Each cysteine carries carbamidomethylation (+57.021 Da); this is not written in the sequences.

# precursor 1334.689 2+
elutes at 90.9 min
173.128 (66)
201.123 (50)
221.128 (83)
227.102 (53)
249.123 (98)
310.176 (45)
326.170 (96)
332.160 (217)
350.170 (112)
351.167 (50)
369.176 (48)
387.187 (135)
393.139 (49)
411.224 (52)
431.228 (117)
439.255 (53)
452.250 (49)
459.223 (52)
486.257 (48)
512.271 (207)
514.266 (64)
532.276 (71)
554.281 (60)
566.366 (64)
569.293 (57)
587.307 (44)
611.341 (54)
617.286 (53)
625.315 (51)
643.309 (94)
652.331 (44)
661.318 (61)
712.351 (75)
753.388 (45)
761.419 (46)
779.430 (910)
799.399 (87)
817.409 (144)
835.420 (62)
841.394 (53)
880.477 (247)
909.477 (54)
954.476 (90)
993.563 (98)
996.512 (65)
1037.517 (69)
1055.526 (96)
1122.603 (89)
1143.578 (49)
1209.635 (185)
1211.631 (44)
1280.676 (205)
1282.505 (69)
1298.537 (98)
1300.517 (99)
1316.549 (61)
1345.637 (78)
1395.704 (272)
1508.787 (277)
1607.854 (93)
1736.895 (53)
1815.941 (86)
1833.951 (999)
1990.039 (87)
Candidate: TFTVTEK[Formyl]PEVIDASELTPAVTTYK
Chance of being right: 90%
Alternative assignments: none close
PTMs: formylation on K7
Molecular formula: C120H190N26O42
Theoretical neutral mass: 2667.3531 Da
Bonds covered: 18 of 23
Species: Streptococcus sp.
Neutral mass: 2667.363 Da
Residues the ladder does not order: T1-F2, V4-E6, P18-A19, Y23-K24
Annotated peaks:
1833.951: y17
779.430: y7
1508.787: y14
1395.704: y13
880.477: y8
332.160: b3-18
512.271: y4
1280.676: y12
1209.635: y11
817.409: b7-18
387.187: internal-TEK[Formyl]
431.228: b4-18
350.170: b3
993.563: y9
249.123: b2
326.170: internal-PEV
1607.854: y15
1122.603: y10
1990.039: y18
1815.941: y17-18
221.128: a2
532.276: b5-18
173.128: internal-TV-28
835.420: b7
661.318: b6-18
554.281: internal-PEVID
611.341: y5
1736.895: y16
439.255: internal-PEVI
227.102: internal-PE
411.224: y3
625.315: internal-PEVIDA
201.123: internal-TV
369.176: internal-TEK[Formyl]-18
486.257: internal-VTEK[Formyl]
761.419: y7-18
310.176: y2

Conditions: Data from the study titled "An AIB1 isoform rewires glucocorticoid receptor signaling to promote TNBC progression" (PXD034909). Sampled organism(s): Homo sapiens. HEK-293T cells transfected with AIB1∆5 cDNA; anti-AIB1 immunoprecipitation, SDS elution, S-Trap Lys-C/trypsin digestion; nanoAcquity C18 150-min gradient, Orbitrap Fusion Lumos DDA with HCD. Experimental condition: strain: HEK-293T; material: cells; genotype: transient overexpression of murine AIB1 exon 5 skipped isoform (AIB1∆5); time: 24 h after transfection; treatment: pull-down with anti-AIB1 antibody; extract: AIB1 immunoprecipitate. Digestion enzyme: trypsin. Which instrument and fragmentation? Orbitrap Fusion Lumos and HCD.